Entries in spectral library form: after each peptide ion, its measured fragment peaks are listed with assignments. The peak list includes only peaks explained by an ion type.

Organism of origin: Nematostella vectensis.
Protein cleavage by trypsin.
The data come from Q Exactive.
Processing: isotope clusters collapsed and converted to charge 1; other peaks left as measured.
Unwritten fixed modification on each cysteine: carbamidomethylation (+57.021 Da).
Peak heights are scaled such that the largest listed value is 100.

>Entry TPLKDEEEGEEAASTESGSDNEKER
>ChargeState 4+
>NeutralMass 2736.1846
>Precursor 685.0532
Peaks
> 199.108 6 b2+
> 201.087 5 int. EA
> 213.086 4 int. TE-H2O
> 231.096 4 int. TE
> 242.185 4 int. LK
> 316.113 13 int. EEG
> 372.187 4 int. NEK
> 467.715 5 y8++
> 471.721 4 b8++
> 500.234 5 b9++
> 566.745 3 y10-H2O++
> 617.266 10 y11-H2O++
> 675.341 11 y5+
> 731.825 4 y14-H2O++
> 790.374 4 y6+
> 796.843 5 y15-NH3++
> 813.390 10 b7+
> 877.400 4 y7+
> 934.421 20 y8+
> 942.440 24 b8+
> 999.460 6 b9+
> 1004.429 17 y9-NH3+
> 1021.454 85 y9+
> 1110.499 7 b10-H2O+
> 1128.505 29 b10+
> 1150.495 38 y10+
> 1251.545 38 y11+
> 1257.550 35 b11+
> 1320.559 14 y12-H2O+
> 1338.575 100 y12+
> 1409.611 74 y13+
> 1480.652 51 y14+
> 1609.691 28 y15+
Estimated confidence: confident, 99%

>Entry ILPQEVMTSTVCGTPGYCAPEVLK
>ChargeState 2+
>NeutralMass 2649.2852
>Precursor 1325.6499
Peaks
> 226.119 19 int. PQ
> 227.102 3 int. PE
> 260.197 5 y2+
> 326.169 8 int. PEV
> 355.162 38 int. PQE
> 359.265 3 y3+
> 454.230 36 int. PQEV
> 468.247 3 int. LPQE
> 549.211 5 int. PGYCA
> 581.330 4 b5+
> 585.269 13 int. PQEVM
> 585.361 37 y5+
> 652.406 4 a6+
> 656.398 14 y6+
> 680.400 10 b6+
> 686.318 9 int. PQEVMT
> 799.404 3 y7-NH3+
> 811.441 7 b7+
> 816.428 14 y7+
> 894.473 5 b8-H2O+
> 912.482 6 b8+
> 979.489 3 y8+
> 981.500 5 b9-H2O+
> 1082.549 4 b10-H2O+
> 1133.565 100 y10+
> 1181.623 4 b11-H2O+
> 1234.612 9 y11+
> 1291.629 25 y12+
> 1433.644 5 y13-H2O+
> 1451.666 55 y13+
> 1550.733 22 y14+
> 1651.778 18 y15+
> 1738.816 29 y16+
> 1839.854 29 y17+
> 1970.911 10 y18+
> 2406.108 9 y22-H2O+
> 2424.125 18 y22+
Estimated confidence: confident, 99%

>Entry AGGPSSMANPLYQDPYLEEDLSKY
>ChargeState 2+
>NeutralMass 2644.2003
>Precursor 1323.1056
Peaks
> 216.134 8 int. SK
> 310.176 8 y2+
> 352.162 5 b5-H2O+
> 370.171 4 b5+
> 397.207 10 y3+
> 404.157 4 int. SMAN
> 439.195 5 b6-H2O+
> 503.249 7 int. PYLE
> 510.292 6 y4+
> 570.233 12 b7-H2O+
> 588.244 14 b7+
> 617.293 13 int. PLYQD
> 632.295 4 int. PYLEE
> 641.272 13 b8-H2O+
> 659.280 12 b8+
> 747.317 9 int. PYLEED
> 754.361 10 y6+
> 755.312 5 b9-H2O+
> 756.297 24 b9-NH3+
> 773.322 24 b9+
> 883.403 19 y7+
> 966.435 9 b11-NH3+
> 983.460 13 b11+
> 996.487 11 y8+
> 1129.493 4 b12-NH3+
> 1146.523 14 b12+
> 1238.588 5 y10-H2O+
> 1256.603 94 y10+
> 1274.583 9 b13+
> 1371.630 28 y11+
> 1389.610 14 b14+
> 1482.664 17 y12-NH3+
> 1499.691 18 y12+
> 1662.752 27 y13+
> 1775.830 8 y14+
> 1854.875 6 y15-H2O+
> 1872.890 100 y15+
> 1969.901 4 y16-NH3+
> 1986.948 10 y16+
> 2057.985 14 y17+
> 2460.125 4 y21+
Estimated confidence: confident, 99%

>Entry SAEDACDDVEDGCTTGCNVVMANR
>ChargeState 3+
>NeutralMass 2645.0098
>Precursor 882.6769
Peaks
> 288.119 6 b3+
> 289.162 23 y2+
> 316.114 6 int. AED
> 360.198 37 y3+
> 391.092 9 int. CDD
> 403.146 9 b4+
> 456.172 10 b5-H2O+
> 462.126 3 int. DACD
> 474.178 14 b5+
> 491.241 82 y4+
> 573.282 4 y5-NH3+
> 590.309 100 y5+
> 689.376 17 y6+
> 749.242 8 b7+
> 803.424 29 y7+
> 864.266 14 b8+
> 945.329 6 b9-H2O+
> 963.458 8 y8+
> 1020.471 84 y9+
> 1092.387 4 b10+
> 1121.517 40 y10+
> 1222.562 23 y11+
Estimated confidence: confident, 99%

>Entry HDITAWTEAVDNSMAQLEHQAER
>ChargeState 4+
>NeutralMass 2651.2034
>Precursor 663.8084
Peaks
> 187.144 17 int. IT-CO
> 201.087 11 int. EA
> 215.139 19 int. IT
> 231.097 14 int. TE
> 243.133 16 int. LE
> 253.094 13 b2+
> 503.263 12 y4+
> 520.254 13 b5-H2O+
> 538.261 40 b5+
> 640.314 40 y5+
> 696.340 13 a6+
> 724.341 50 b6+
> 769.356 24 y6+
> 807.375 37 b7-H2O+
> 825.381 13 b7+
> 882.437 51 y7+
> 936.420 34 b8-H2O+
> 954.436 21 b8+
> 1010.505 28 y8+
> 1025.465 12 b9+
> 1081.539 55 y9+
> 1212.575 24 y10+
> 1299.608 26 y11+
> 1413.652 44 y12+
> 1511.653 19 y13-NH3+
> 1528.677 100 y13+
> 1610.727 11 y14-NH3+
> 1627.749 57 y14+
> 1698.782 43 y15+
> 1809.806 13 y16-H2O+
> 1827.821 18 y16+
Estimated confidence: confident, 99%